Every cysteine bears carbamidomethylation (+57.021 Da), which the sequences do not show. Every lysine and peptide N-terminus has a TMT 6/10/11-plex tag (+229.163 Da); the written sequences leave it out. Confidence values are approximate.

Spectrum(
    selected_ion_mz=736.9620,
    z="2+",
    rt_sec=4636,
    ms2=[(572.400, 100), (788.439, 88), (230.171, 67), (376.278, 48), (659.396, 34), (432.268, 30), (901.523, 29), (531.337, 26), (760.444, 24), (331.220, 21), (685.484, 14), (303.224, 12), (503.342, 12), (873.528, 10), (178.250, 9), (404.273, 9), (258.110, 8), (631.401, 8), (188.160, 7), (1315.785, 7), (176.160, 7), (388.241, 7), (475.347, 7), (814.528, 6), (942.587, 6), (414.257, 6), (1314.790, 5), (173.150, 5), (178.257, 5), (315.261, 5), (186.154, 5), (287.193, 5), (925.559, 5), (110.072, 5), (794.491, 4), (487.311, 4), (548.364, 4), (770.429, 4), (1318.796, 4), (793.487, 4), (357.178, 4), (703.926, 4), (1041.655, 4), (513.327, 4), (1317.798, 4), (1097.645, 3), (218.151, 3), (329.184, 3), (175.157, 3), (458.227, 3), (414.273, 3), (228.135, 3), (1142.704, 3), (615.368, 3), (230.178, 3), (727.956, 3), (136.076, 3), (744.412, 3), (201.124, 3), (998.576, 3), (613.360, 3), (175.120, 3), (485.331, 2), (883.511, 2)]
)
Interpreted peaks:
201.124,int TV
228.135,int VQ
230.171,whole tag
258.110,int QE
303.224,a1
329.184,int TVQ
331.220,b1
357.178,int VQE
376.278,y1
404.273,a2
414.257,b2-18
432.268,b2
458.227,int TVQE
475.347,y2
503.342,a3
513.327,b3-18
531.337,b3
572.400,y3
631.401,a4
659.396,b4
685.484,y4
727.956,precursor-18^2
760.444,a5
770.429,b5-18
788.439,b5
814.528,y5
873.528,a6
883.511,b6-18
901.523,b6
925.559,y6-17
942.587,y6
998.576,b7
1041.655,y7
1097.645,b8
1142.704,y8
Best match: TTVQEIPVK [high]
Elemental formula: C61[13C]8H119N13[15N]2O19; Calculated mass: 1471.9016 Da; Mass error: +5.3 ppm; Bonds covered: 8 of 8; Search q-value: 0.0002; Species: Desulfitobacterium hafniense; Precursor neutral mass: 1471.909 Da; Order not shown by the fragments: none

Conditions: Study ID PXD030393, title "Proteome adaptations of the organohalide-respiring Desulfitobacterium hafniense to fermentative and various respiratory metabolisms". Source species: Desulfitobacterium hafniense DCB-2. Experimental condition: strain: DCB-2; material: cells; extract: OFF-Gel peptide fraction; fraction: 07. Peptides were generated by digestion with trypsin. Measured on Orbitrap Fusion Lumos (HCD).